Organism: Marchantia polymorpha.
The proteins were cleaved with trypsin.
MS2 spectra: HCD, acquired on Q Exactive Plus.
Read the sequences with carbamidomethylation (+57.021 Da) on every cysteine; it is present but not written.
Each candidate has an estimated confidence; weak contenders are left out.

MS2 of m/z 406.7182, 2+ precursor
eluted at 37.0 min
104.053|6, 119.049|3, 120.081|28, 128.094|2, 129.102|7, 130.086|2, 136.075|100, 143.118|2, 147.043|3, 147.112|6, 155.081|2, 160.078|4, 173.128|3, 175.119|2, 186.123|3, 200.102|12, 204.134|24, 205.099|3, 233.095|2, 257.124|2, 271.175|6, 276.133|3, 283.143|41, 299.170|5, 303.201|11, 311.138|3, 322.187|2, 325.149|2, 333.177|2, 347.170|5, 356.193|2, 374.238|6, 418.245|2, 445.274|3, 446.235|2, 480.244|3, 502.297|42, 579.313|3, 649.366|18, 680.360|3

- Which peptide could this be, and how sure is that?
  #1 YFGAAVGK	0.99

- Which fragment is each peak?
  * 120.081 = F immonium
* 129.102 = y1-H2O
* 130.086 = y1-NH3
* 136.075 = Y immonium
* 147.112 = y1
* 186.123 = y2-H2O
* 200.102 = int(GAA)
* 204.134 = y2
* 276.133 = int(FGA)
* 283.143 = a2
* 299.170 = int(GAAV)
* 303.201 = y3
* 311.138 = b2
* 347.170 = int(FGAA)
* 374.238 = y4
* 445.274 = y5
* 502.297 = y6
* 649.366 = y7

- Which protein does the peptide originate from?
  U-box domain-containing protein (Mp_zg00480, A0A679E5V7), residues 138 to 145.

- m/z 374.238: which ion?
  The ion y4 gives the peak at m/z 374.238; it corresponds to the last 4 residues (AVGK), charge 1+.

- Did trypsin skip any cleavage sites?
  The peptide contains none.